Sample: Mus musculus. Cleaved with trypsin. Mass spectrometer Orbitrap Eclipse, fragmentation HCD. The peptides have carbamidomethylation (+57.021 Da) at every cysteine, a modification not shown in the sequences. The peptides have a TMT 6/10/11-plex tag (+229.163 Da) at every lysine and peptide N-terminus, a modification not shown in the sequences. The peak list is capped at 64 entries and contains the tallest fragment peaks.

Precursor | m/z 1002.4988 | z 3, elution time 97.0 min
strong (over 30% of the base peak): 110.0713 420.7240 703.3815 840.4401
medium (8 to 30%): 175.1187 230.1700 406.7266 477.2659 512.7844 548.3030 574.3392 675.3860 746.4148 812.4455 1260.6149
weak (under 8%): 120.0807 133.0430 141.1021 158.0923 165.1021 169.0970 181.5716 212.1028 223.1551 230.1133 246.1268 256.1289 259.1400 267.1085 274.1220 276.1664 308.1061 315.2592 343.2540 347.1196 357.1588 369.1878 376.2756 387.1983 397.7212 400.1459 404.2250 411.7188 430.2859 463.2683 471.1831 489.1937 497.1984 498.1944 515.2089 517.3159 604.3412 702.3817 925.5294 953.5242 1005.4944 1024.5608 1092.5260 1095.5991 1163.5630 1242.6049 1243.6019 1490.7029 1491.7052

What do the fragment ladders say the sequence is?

Given a precursor m/z of 1002.4988 and a charge of 3+, the neutral mass equals 3004.475 Da.

y ions read from the C-terminal end; the starting point is water plus a proton (19.018):
y1 175.1187: +156.1009 = R
y2 276.1664: +101.0477 = T
y3 404.2250: +128.0586 = Q
y5 604.3412: +200.1162 = a gap that fits L/I + S, or T + V (order open)
y7 746.4148: +142.0736 = tentatively A + A
y 1005.4944: +259.0796 = a gap that fits C(+57.02) + V, or M + Q (order open)
y 1092.5260: +87.0316 = S
y 1163.5630: +71.0370 = A
y 1260.6149: +97.0519 = P
y 1490.7029: +230.0880 = a gap that fits E + T (order open)
From the last y ion to the intact peptide (MH+): 1514.78 = unidentified residues

b ions in order from the N-terminus, measured from a proton (1.007):
b1 343.2540: +342.2467 = L/I with the terminal +229.16
b2 430.2859: +87.0319 = S
b3 517.3159: +87.0300 = S
b4 574.3392: +57.0233 = G
b5 703.3815: +129.0423 = E
b6 840.4401: +137.0586 = H
b7 953.5242: +113.0841 = L/I
b8 1024.5608: +71.0366 = A
b9 1095.5991: +71.0383 = A

Given the precursor mass, the b ion at 1095.5991 and the y ion at 1490.7029 break bonds that are 420.19 apart: unidentified residues

These singly charged ions give only part of the sequence: LSSGEHLAA<420.19><230.0880>PAS<259.0796><142.0736><200.1162>QTR. Each L may be isoleucine.

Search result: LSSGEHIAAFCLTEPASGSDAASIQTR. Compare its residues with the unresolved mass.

The gap of 420.19 is FC(+57.02)L, calculated 420.183.
The gap of 230.0880 is TE, calculated 230.090.
The gap of 259.0796 is GSD, calculated 259.080.
The gap of 142.0736 is AA, calculated 142.074.
The gap of 200.1162 is SI, calculated 200.116.
The whole peptide comes to 3004.476 Da, against 3004.475 measured.

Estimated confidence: 99%
Annotation: {"y1": 175.1187, "y2": 276.1664, "y3": 404.2250, "y5": 604.3412, "y7": 746.4148, "y10": 1005.4944, "y11": 1092.5260, "y12": 1163.5630, "y13": 1260.6149, "y15": 1490.7029, "b1": 343.2540, "b2": 430.2859, "b3": 517.3159, "b4": 574.3392, "b5": 703.3815, "b6": 840.4401, "b6 2+": 420.7240, "b7": 953.5242, "b7 2+": 477.2659, "b8": 1024.5608, "b8 2+": 512.7844, "b9": 1095.5991, "b9 2+": 548.3030, "y1-NH3": 158.0923, "y2-NH3": 259.1400, "y3-NH3": 387.1983, "y13-H2O": 1242.6049, "b6-H2O 2+": 411.7188, "a1": 315.2592, "a5": 675.3860, "a6": 812.4455, "a7": 925.5294, "internal PA-CO": 141.1021, "internal PA": 169.0970, "internal QT-H2O": 212.1028, "internal QT": 230.1133, "internal CL-CO": 246.1268, "internal PAS": 256.1289, "internal EH": 267.1085, "internal CL": 274.1220, "internal FC": 308.1061, "internal SGSD": 347.1196, "internal PASGSD": 515.2089, "imm(H)": 110.0713, "imm(F)": 120.0807, "imm(C(cam))": 133.0430, "tag ion": 230.1700, "y13-H2O 13C": 1243.6019, "y15 13C": 1491.7052}